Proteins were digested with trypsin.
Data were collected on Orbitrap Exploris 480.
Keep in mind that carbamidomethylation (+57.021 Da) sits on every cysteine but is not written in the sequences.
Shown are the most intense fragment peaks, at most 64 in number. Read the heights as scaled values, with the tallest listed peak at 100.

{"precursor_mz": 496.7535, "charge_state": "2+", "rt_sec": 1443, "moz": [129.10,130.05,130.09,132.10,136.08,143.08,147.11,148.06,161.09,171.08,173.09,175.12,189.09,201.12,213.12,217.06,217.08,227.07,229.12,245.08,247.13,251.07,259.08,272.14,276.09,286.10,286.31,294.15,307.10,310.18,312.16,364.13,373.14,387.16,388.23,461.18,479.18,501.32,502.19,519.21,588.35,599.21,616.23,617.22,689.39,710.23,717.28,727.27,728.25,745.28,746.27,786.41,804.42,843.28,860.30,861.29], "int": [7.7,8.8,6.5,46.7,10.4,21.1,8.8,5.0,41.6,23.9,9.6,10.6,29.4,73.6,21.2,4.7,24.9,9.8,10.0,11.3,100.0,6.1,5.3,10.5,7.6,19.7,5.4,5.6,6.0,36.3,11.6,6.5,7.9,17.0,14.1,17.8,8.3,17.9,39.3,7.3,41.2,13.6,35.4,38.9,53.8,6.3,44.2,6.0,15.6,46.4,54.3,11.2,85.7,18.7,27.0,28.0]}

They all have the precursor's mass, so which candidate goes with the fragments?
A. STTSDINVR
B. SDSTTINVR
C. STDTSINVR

Selected: C, STDTSINVR. Number of matched b and y ions: 5 for A, 3 for B and 7 for C.

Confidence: near certain, 99%
Peaks accounted for: 804.42 is y7, 689.39 is y6, 161.09 is a2, 588.35 is y5, 189.09 is b2, 171.08 is b2-H2O, 286.10 is b3-H2O, 501.32 is y4, 388.23 is y3, 786.41 is y7-H2O, 175.12 is y1